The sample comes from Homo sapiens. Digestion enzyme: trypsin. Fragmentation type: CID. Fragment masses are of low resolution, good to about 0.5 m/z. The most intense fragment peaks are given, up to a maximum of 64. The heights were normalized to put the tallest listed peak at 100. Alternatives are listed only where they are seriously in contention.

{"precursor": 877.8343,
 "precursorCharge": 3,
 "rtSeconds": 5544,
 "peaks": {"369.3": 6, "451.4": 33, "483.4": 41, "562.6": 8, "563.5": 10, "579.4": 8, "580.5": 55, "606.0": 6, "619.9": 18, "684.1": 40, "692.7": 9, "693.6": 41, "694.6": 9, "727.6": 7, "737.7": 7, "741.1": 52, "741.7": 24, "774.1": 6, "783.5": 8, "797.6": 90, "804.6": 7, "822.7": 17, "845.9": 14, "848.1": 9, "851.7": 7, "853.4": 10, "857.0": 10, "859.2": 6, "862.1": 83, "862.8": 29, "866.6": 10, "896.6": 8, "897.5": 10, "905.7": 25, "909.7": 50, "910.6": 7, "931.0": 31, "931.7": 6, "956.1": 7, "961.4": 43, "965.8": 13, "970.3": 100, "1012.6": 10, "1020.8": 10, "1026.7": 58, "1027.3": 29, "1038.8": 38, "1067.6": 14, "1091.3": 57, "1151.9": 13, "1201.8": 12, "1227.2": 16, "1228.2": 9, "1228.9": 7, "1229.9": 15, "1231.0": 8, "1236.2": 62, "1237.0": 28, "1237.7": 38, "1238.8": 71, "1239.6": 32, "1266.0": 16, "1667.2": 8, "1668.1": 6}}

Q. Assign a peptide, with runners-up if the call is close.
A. [+304.2071]-K[+304.2071]LDC[+57.0215]IQNLESEIEK[+304.2071]
How sure: 0.99
Not ruled out: none in contention

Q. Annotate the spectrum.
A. {"b11^2": 970.3, "b8^2": 797.6, "b9^2": 862.1, "b5": 1238.8, "b12^2": 1026.7, "b13^2": 1091.3, "y2": 580.5, "b7^2": 741.1, "y5": 909.7, "b11-H2O^2": 961.4, "b3^2": 483.4, "y3": 693.6, "b6^2": 684.1, "y6": 1038.8, "y1": 451.4, "b5 13C": 1239.6, "b10^2": 905.7, "b5^2": 619.9, "y4 or a2": 822.7, "y8": 1266.0, "y7": 1151.9, "b3": 965.8, "y6-H2O": 1020.8, "b9-H2O^2": 853.4, "b4^2 or y2-NH3": 563.5, "y3 13C": 694.6, "y2-H2O": 562.6, "b10-H2O^2": 896.6, "y11": 1667.2, "b1": 737.7, "y5 13C": 910.6, "y4-H2O": 804.6, "y11 13C": 1668.1, "b1^2": 369.3}

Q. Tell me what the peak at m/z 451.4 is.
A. m/z 451.4, ion y1, the last residue (K), charge 1+.

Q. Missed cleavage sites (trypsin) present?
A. 1 missed: after K1.

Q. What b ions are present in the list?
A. b1, b3, b5, b6, b7, b8, b9, b10, b11, b12 and b13.